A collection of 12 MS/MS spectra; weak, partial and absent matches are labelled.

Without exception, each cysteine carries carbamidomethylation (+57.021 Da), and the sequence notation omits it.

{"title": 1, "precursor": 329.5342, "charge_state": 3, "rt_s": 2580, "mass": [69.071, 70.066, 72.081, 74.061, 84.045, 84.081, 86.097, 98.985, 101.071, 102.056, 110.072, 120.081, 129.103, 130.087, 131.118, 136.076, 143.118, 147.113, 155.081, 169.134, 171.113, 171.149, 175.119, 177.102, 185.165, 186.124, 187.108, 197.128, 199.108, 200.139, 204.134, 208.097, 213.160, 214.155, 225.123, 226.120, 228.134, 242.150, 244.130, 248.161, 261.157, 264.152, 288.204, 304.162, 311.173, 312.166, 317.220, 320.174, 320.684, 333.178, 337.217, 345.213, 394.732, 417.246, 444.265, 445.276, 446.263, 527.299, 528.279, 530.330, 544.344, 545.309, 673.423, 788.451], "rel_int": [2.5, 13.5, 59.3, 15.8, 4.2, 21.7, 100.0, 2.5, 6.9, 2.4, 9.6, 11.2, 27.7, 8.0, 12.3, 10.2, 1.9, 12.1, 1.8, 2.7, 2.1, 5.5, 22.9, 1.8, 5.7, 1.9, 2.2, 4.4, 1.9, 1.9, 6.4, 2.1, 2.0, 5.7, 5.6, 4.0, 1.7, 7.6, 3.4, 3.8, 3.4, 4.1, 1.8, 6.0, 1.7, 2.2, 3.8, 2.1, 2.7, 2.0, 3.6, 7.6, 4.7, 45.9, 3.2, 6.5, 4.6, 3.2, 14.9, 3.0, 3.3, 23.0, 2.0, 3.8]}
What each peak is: 72.081 imm. V, 74.061 y1(2+), 84.045 imm. E-H2O, 84.081 imm. K-NH3, 86.097 imm. L/I, 102.056 imm. E, 129.103 y1-H2O, 130.087 y1-NH3, 143.118 int IG-CO, 147.113 y1, 171.113 int IG, 171.149 a2, 186.124 y2-H2O, 187.108 y2-NH3, 204.134 y2, 244.130 int DK, 317.220 y3, 337.217 y6(2+), 394.732 y7(2+), 444.265 y8(2+), 446.263 y4, 673.423 y6, 788.451 y7
Assignment: VVDKVEIGK
Probability: 99%
Calculated mass: 985.5808 Da
Precursor mass error: -0.0 ppm
Bond coverage: 7 of 8
Protein match: Nuclear pore membrane glycoprotein 210 (NUP210, Q8TEM1)
Species: Homo sapiens

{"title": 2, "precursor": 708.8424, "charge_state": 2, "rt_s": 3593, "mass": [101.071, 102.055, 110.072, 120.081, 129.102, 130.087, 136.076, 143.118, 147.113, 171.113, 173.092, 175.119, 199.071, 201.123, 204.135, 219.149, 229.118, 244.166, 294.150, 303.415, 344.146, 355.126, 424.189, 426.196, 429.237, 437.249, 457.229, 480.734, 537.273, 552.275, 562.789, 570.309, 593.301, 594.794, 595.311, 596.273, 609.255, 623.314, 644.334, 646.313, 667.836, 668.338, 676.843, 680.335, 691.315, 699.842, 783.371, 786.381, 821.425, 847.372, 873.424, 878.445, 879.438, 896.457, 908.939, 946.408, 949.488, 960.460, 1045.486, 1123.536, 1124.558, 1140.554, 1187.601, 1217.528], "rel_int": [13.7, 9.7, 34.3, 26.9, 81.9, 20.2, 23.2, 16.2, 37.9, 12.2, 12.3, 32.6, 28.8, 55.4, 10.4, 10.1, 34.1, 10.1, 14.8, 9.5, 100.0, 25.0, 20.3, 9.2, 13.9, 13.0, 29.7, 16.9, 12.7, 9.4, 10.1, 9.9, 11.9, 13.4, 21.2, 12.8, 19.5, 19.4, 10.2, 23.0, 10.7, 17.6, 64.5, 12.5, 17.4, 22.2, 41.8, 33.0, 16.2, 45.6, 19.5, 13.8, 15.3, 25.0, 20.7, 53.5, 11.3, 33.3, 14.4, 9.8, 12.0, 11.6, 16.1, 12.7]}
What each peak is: 101.071 imm. Q, 110.072 imm. H, 129.102 y1-H2O, 130.087 y1-NH3, 147.113 y1, 201.123 a2, 229.118 b2, 294.150 y2, 344.146 b3, 424.189 y7(2+), 429.237 a4, 457.229 b4, 480.734 y8(2+), 537.273 y9(2+), 562.789 y10-CH4SO(2+), 570.309 b5, 594.794 y10(2+), 596.273 y5, 646.313 y6-CH4SO, 676.843 p-CH4SO(2+), 699.842 p-H2O(2+), 783.371 y7-CH4SO, 821.425 b7, 847.372 y7, 896.457 y8-CH4SO, 960.460 y8, 1123.536 b10
Assignment: DLDILHNSSQM(ox)K
Probability: 99%
Calculated mass: 1415.6715 Da
Precursor mass error: -0.9 ppm
Bond coverage: 7 of 11
Protein match: Centromere protein Q (CENPQ, Q7L2Z9)
Species: Homo sapiens

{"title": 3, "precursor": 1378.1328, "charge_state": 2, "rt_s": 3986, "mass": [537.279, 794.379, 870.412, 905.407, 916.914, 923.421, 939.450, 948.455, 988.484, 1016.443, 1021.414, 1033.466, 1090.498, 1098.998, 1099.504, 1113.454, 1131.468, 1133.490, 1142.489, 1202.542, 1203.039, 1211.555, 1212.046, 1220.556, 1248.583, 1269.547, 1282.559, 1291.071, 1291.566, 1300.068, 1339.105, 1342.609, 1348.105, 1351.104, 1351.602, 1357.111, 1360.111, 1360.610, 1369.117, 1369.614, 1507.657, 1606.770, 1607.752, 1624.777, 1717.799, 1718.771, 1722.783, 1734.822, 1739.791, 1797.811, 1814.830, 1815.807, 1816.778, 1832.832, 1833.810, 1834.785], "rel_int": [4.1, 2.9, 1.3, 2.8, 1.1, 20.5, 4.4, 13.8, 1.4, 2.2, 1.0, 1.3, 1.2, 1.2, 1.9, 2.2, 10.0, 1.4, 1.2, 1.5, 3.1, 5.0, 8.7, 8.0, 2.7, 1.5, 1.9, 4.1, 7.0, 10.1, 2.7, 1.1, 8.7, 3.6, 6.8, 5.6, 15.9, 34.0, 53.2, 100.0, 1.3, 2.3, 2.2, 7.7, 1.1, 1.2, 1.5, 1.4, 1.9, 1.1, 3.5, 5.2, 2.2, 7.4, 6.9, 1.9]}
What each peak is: 537.279 y4, 794.379 y6, 870.412 y14(2+), 905.407 y7-H2O, 916.914 b15(2+), 923.421 y7, 939.450 y15-H2O(2+), 948.455 y15(2+), 1016.443 b8, 1021.414 y8-NH3, 1090.498 y17-NH3(2+), 1098.998 y17(2+), 1099.504 y17(2+) 13C, 1113.454 b9-H2O, 1131.468 b9, 1211.555 y19-H2O(2+), 1212.046 y19-NH3(2+), 1220.556 y19(2+), 1248.583 y10, 1269.547 y20-NH3(2+), 1282.559 b21-NH3(2+), 1291.071 b21(2+), 1291.566 b21(2+) 13C, 1369.117 p-H2O(2+), 1369.614 p-NH3(2+), 1507.657 b12, 1606.770 y13-H2O, 1607.752 y13-NH3, 1624.777 y13, 1717.799 b14, 1722.783 y14-NH3, 1739.791 y14, 1814.830 b15-H2O, 1815.807 b15-NH3, 1832.832 b15
Assignment: SLDNEWDRDYGRPLDEQESQFR
Probability: 99%
Calculated mass: 2754.2270 Da
Precursor mass error: +8.7 ppm
Bond coverage: 11 of 21
Protein match: YLP motif-containing protein 1 (YLPM1, P49750)
Species: Homo sapiens

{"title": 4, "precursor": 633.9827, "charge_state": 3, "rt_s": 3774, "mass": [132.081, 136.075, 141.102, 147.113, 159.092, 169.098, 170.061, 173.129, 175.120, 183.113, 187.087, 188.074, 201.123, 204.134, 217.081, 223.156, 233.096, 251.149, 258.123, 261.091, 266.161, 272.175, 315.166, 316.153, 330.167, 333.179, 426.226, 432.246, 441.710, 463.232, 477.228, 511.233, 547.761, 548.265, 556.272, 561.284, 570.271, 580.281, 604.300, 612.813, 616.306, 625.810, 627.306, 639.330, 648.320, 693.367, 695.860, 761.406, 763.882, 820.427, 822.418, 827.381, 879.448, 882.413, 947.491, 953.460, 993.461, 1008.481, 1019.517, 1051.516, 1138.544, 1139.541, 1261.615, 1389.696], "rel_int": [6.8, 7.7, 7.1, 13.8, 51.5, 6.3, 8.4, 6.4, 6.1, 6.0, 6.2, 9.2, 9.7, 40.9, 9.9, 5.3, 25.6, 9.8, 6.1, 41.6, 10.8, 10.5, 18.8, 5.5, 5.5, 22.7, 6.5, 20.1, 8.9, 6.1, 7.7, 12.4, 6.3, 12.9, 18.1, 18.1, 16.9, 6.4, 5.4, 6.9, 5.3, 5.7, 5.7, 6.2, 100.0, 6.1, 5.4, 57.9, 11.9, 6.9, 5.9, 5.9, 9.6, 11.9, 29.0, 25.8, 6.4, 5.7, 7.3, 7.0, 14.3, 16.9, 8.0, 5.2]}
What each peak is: 147.113 y1, 159.092 imm. W, 173.129 int LS-CO, 183.113 int LS-H2O, 201.123 int LS, 204.134 y2, 217.081 int SE, 223.156 int IH-CO, 233.096 a2, 251.149 int IH, 258.123 int AW, 261.091 b2, 266.161 int HK, 315.166 y3-H2O, 316.153 y3-NH3, 330.167 int LSE, 333.179 y3, 432.246 y4, 441.710 b7(2+), 477.228 b8(2+), 511.233 b4, 561.284 y5, 570.271 b9(2+), 639.330 b5, 648.320 y6, 761.406 y7, 763.882 y13(2+), 820.427 y14(2+), 882.413 b7, 947.491 y8, 953.460 b8, 1139.541 b9, 1261.615 y11, 1389.696 y12
Assignment: MEIHKNEAWLSEVEGK
Probability: 99%
Calculated mass: 1898.9196 Da
Precursor mass error: +3.5 ppm
Bond coverage: 13 of 15
Protein match: Formin-binding protein 1-like (FNBP1L, Q5T0N5)
Species: Homo sapiens

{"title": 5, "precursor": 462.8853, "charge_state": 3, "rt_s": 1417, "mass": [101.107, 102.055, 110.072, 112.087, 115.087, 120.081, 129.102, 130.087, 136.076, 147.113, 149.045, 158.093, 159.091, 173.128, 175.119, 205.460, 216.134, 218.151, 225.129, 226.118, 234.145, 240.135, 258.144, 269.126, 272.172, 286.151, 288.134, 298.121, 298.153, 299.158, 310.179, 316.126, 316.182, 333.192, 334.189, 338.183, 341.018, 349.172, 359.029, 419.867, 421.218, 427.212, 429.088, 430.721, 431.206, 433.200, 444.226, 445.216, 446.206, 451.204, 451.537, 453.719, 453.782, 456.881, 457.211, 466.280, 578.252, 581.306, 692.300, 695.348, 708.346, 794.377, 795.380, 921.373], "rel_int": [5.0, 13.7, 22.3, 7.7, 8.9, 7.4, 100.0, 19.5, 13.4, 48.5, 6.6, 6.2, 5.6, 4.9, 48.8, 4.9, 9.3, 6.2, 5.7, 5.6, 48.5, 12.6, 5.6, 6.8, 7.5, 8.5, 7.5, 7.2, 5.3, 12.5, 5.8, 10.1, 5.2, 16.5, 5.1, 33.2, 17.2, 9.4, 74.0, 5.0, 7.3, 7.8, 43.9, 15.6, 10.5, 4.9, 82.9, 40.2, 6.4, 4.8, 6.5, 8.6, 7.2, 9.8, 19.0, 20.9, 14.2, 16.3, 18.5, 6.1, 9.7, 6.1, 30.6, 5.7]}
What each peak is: 101.107 imm. K, 102.055 a1, 112.087 imm. R-NH3, 136.076 imm. Y, 158.093 y1-NH3, 175.119 y1, 225.129 y3-NH3(2+), 269.126 b2-NH3, 286.151 b2, 338.183 y2, 421.218 a3, 431.206 b3-H2O, 456.881 p-H2O(3+), 457.211 p-NH3(3+), 466.280 y3, 581.306 y4, 692.300 b5, 695.348 y5, 921.373 b7
Assignment: ERYENNDKYR
Probability: 99%
Calculated mass: 1385.6324 Da
Precursor mass error: +1.2 ppm
Bond coverage: 6 of 9
Protein match: Nuclear speckle splicing regulatory protein 1 (NSRP1, Q9H0G5)
Species: Homo sapiens

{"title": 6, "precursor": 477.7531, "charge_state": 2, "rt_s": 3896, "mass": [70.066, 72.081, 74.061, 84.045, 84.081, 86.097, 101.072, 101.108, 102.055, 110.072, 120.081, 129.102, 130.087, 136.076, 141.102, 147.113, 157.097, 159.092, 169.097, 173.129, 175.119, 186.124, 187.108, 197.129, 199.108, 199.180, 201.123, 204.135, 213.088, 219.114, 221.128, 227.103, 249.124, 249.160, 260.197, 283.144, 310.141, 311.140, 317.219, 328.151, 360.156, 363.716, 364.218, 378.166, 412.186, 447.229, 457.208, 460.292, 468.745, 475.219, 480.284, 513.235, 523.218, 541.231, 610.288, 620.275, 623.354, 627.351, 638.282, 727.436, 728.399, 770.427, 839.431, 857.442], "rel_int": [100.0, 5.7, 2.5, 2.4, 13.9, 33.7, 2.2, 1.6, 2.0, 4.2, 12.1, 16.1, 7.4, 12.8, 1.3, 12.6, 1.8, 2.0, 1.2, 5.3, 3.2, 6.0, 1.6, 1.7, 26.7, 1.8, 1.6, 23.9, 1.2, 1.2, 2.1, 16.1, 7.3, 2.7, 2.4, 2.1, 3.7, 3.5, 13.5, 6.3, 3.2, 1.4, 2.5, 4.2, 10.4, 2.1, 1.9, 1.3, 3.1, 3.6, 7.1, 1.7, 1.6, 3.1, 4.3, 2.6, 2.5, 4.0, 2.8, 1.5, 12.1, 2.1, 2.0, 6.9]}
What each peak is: 70.066 imm. P, 74.061 imm. T, 86.097 imm. L/I, 120.081 imm. F, 136.076 imm. Y, 157.097 a2, 175.119 y1, 460.292 y4, 468.745 p-H2O(2+), 623.354 y5, 770.427 y6
Assignment: SPFYLTAR
Probability: 60%

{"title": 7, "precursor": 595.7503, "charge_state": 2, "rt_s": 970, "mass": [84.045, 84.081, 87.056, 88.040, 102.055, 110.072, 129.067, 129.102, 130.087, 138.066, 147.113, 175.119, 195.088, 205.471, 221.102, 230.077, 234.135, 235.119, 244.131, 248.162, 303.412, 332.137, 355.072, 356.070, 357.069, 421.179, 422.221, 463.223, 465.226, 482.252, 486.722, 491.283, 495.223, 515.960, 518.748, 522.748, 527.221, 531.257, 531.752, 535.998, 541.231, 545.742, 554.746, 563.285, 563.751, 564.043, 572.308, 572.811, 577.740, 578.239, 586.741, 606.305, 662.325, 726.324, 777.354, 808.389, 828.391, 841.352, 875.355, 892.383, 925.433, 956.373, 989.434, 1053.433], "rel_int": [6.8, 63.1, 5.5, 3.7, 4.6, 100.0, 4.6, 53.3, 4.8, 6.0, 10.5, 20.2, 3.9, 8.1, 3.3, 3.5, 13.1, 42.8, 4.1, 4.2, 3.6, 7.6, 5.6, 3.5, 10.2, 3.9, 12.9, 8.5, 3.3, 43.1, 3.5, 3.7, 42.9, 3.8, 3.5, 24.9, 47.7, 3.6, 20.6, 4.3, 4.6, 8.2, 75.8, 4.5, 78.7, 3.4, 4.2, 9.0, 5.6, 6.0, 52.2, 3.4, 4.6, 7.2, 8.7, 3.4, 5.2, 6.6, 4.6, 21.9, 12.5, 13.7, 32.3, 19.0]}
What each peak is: 84.045 imm. E-H2O, 84.081 imm. K-NH3, 88.040 imm. D, 102.055 imm. E, 110.072 imm. H, 175.119 y1, 235.119 b2, 332.137 b3-H2O, 421.179 y6(2+), 495.223 y8-CH4SO(2+), 527.221 y8(2+), 563.751 p-CH4SO(2+), 586.741 p-H2O(2+), 662.325 y5-CH4SO, 726.324 y5, 777.354 y6-CH4SO, 841.352 y6, 892.383 y7-CH4SO, 956.373 y7, 989.434 y8-CH4SO, 1053.433 y8
Assignment: HPDDEM(ox)M(ox)KR
Probability: 98%
Calculated mass: 1189.4856 Da
Precursor mass error: +0.4 ppm
Bond coverage: 5 of 8
Protein match: Cartilage-associated protein (CRTAP, O75718)
Species: Homo sapiens

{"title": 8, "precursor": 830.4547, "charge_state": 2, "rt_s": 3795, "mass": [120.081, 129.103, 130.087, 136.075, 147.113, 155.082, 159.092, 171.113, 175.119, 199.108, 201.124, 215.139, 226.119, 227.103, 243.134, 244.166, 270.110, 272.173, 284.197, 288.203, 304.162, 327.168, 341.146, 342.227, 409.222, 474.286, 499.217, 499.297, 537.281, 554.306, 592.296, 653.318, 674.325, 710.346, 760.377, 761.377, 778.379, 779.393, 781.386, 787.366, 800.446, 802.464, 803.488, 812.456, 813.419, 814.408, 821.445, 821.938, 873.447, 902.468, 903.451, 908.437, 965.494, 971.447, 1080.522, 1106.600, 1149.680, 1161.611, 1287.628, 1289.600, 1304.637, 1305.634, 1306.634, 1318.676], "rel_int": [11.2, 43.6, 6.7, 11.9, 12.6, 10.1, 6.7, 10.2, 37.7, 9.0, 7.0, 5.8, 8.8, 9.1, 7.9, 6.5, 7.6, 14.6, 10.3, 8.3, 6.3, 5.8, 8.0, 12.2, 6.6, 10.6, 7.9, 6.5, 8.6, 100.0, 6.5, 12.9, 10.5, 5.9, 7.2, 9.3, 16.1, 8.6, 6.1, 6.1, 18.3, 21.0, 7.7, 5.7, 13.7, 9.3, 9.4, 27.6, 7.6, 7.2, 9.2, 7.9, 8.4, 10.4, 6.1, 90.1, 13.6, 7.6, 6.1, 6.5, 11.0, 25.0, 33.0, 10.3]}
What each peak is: 136.075 imm. Y, 175.119 y1, 342.227 b3, 499.297 y4, 537.281 b5-NH3, 554.306 b5, 814.408 b7, 821.445 p-H2O(2+), 821.938 p-NH3(2+), 1106.600 y9, 1161.611 b10, 1318.676 y11
Assignment: KGRPDPYAYIPLNR
Probability: 90%
Calculated mass: 1658.8893 Da
Precursor mass error: +3.4 ppm
Bond coverage: 5 of 13
Protein match: RRP12-like protein (RRP12, Q5JTH9)
Species: Homo sapiens

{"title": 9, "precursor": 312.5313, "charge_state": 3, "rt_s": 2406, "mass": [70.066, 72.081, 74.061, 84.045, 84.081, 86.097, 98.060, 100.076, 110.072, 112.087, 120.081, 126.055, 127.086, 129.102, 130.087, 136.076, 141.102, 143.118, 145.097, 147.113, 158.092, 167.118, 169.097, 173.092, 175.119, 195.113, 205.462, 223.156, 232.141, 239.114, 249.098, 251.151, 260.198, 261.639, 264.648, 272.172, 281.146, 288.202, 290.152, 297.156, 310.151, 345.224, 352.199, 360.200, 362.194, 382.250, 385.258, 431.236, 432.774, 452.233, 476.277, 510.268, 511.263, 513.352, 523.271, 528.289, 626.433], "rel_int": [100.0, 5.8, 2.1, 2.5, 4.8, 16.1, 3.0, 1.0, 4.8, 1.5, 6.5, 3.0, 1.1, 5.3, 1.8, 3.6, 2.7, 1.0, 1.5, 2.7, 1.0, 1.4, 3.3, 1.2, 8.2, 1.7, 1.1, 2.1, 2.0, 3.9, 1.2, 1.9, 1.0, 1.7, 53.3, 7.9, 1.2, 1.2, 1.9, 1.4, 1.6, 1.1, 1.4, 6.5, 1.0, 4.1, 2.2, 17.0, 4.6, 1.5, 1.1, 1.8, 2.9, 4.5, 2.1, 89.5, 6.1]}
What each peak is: 70.066 imm. P, 74.061 imm. T, 84.081 imm. K-NH3, 86.097 imm. L/I, 110.072 imm. H, 112.087 imm. R-NH3, 145.097 a2, 158.092 y1-NH3, 173.092 b2, 175.119 y1, 272.172 y2, 310.151 b3, 352.199 int THI, 382.250 y6(2+), 385.258 y3, 432.774 y7(2+), 513.352 y4, 626.433 y5
Assignment: ATHIKLPR
Probability: 99%
Calculated mass: 934.5712 Da
Precursor mass error: +0.9 ppm
Bond coverage: 7 of 7
Protein match: C-1-tetrahydrofolate synthase, cytoplasmic (MTHFD1, P11586)
Species: Homo sapiens

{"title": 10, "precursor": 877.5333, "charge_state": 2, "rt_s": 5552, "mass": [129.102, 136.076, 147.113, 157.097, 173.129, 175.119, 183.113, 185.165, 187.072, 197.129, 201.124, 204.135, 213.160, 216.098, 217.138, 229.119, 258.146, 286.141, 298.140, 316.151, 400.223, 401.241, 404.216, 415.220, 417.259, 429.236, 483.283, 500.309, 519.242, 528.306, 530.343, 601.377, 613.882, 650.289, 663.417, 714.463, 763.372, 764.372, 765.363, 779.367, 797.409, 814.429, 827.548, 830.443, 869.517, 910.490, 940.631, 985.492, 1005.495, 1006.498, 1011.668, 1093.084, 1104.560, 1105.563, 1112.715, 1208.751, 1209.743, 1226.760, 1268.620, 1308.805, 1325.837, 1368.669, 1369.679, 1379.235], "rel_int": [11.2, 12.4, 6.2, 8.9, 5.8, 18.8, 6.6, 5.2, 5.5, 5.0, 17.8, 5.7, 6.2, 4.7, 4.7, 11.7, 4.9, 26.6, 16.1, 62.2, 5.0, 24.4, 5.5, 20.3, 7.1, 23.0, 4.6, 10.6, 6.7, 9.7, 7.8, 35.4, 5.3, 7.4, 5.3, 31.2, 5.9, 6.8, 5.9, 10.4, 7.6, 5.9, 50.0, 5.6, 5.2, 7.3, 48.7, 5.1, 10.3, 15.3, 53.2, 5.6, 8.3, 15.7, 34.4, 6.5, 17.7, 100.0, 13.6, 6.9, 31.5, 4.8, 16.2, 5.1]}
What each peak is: 173.129 a2, 175.119 y1, 183.113 b2-H2O, 185.165 int LV-CO, 201.124 b2, 213.160 int LV, 216.098 int NT, 229.119 int DL, 298.140 b3-H2O, 316.151 b3, 400.223 int NTAI, 401.241 a4, 415.220 int SDLV, 417.259 y3, 429.236 b4, 500.309 a5, 528.306 b5, 530.343 y4, 601.377 y5, 613.882 y11(2+), 663.417 y12(2+), 714.463 y6, 797.409 b8-NH3, 814.429 b8, 827.548 y7, 910.490 b9-NH3, 940.631 y8, 1011.668 y9, 1112.715 y10, 1208.751 y11-H2O, 1209.743 y11-NH3, 1226.760 y11, 1308.805 y12-NH3, 1325.837 y12
Assignment: LSDLVNTAILIALNKR
Probability: 99%
Calculated mass: 1753.0462 Da
Precursor mass error: +3.3 ppm
Bond coverage: 13 of 15
Protein match: Nuclear pore complex protein Nup133 (NUP133, Q8WUM0)
Species: Homo sapiens

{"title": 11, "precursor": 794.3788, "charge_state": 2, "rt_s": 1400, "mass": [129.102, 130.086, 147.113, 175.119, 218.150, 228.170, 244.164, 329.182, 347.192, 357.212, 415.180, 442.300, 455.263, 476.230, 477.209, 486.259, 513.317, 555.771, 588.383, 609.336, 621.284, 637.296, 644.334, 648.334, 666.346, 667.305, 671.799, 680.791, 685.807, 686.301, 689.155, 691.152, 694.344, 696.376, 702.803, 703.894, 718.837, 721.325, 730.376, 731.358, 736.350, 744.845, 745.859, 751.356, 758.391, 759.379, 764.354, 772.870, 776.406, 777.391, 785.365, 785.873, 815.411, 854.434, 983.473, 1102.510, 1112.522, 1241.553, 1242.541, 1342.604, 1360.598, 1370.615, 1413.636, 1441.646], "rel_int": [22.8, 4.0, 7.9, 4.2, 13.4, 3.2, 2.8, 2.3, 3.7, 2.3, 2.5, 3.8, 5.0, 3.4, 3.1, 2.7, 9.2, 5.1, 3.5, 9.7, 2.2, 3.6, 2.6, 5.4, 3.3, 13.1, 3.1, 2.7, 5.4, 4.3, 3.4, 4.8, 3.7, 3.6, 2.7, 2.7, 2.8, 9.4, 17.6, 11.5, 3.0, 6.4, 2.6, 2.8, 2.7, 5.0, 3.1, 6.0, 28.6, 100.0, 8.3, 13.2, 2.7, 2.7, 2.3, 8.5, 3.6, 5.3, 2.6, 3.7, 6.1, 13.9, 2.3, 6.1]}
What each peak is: 129.102 y1-H2O, 130.086 y1-NH3, 147.113 y1, 218.150 y2, 228.170 b2, 329.182 y3-H2O, 347.192 y3, 357.212 b3, 476.230 y4, 486.259 b4, 621.284 b10(2+), 671.799 y11-H2O(2+), 680.791 y11(2+), 685.807 b11(2+), 721.325 b12(2+), 744.845 y12(2+), 785.365 p-H2O(2+), 785.873 p-NH3(2+), 854.434 b7, 983.473 b8, 1102.510 y9, 1112.522 b9, 1241.553 b10, 1342.604 a11, 1360.598 y11, 1370.615 b11, 1441.646 b12
Assignment: VKEEPRDEEEEAK
Probability: 99%
Calculated mass: 1586.7424 Da
Precursor mass error: +0.4 ppm
Bond coverage: 10 of 12
Protein match: DNA-directed RNA polymerase III subunit RPC4 (POLR3D, P05423)
Species: Homo sapiens

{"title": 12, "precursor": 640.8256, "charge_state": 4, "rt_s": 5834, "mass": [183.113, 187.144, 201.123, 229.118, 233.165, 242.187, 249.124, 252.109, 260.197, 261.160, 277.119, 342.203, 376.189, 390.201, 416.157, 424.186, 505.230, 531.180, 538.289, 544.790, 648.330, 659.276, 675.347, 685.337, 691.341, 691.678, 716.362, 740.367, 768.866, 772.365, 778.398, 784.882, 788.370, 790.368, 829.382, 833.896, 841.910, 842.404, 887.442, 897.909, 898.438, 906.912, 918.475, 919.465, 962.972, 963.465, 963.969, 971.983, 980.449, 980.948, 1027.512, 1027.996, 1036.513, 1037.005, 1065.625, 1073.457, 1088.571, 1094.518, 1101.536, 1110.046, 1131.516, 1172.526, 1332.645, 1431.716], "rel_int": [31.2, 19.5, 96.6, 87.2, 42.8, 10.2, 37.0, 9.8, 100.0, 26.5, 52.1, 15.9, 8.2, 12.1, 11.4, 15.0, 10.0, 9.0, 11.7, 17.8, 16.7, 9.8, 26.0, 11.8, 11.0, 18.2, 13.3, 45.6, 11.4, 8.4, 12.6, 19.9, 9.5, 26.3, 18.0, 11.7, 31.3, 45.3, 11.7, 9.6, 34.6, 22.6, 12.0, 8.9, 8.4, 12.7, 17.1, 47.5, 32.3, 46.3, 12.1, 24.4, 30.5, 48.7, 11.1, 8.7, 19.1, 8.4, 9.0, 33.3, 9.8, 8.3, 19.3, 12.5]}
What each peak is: 201.123 a2, 229.118 b2, 233.165 int IF-CO, 242.187 y2-H2O, 249.124 int FE-CO, 252.109 int NH, 260.197 y2, 261.160 int IF, 277.119 int FE, 342.203 b3, 376.189 int DIF, 390.201 int IFE, 416.157 int DHY, 424.186 int FEF, 505.230 int DIFE, 531.180 int DHYD, 538.289 y4, 544.790 y9(2+), 648.330 y16(3+), 675.347 y5, 691.341 y17(3+), 691.678 y17(3+) 13C, 716.362 y12(2+), 740.367 y18(3+), 772.365 y6-H2O, 784.882 y13(2+), 790.368 y6, 841.910 y14(2+), 918.475 y7, 962.972 y16-H2O(2+), 963.465 y16-NH3(2+), 963.969 y16-NH3(2+) 13C, 971.983 y16(2+), 1027.512 y17-H2O(2+), 1027.996 y17-NH3(2+), 1036.513 y17(2+), 1088.571 y9, 1101.536 y18-NH3(2+), 1110.046 y18(2+), 1332.645 y11, 1431.716 y12
Assignment: LDIFEFLNHVEDGLKDHYDIK
Probability: 99%
Calculated mass: 2559.2646 Da
Precursor mass error: +3.4 ppm
Bond coverage: 14 of 20
Protein match: Cullin-associated NEDD8-dissociated protein 1 (CAND1, Q86VP6)
Species: Homo sapiens

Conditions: The sample is from Homo sapiens. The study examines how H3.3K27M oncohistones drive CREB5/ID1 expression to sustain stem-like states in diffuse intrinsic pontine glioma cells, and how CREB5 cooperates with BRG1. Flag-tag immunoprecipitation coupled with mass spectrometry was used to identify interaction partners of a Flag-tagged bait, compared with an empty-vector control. Experimental condition: material: anti-Flag immunoprecipitate from whole-cell lysate; extract: Flag affinity pull-down, SDS-PAGE gel bands. The protease here was trypsin. Run on Q Exactive HF, fragmented with HCD.